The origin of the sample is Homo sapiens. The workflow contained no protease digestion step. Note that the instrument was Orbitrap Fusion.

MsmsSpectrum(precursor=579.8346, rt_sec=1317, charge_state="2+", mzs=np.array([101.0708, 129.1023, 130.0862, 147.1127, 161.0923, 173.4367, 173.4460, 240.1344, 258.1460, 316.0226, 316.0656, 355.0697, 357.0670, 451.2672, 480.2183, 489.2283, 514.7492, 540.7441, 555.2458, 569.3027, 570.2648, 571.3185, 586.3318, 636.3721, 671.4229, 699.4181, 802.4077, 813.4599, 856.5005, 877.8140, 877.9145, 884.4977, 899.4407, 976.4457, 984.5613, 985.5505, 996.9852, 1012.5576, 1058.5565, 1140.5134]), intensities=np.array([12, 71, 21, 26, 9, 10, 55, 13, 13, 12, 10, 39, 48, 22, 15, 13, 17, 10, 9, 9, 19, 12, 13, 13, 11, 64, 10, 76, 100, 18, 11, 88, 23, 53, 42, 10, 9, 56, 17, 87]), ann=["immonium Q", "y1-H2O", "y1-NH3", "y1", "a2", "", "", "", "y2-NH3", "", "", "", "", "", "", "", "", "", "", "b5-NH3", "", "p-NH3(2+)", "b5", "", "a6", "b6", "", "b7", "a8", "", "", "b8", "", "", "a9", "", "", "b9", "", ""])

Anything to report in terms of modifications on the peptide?
The answer is no.

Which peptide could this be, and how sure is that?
{"STQRLLNAQK": "99%"}

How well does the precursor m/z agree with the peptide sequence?
m/z calculated: 579.8331. Resulting error: +2.6 ppm.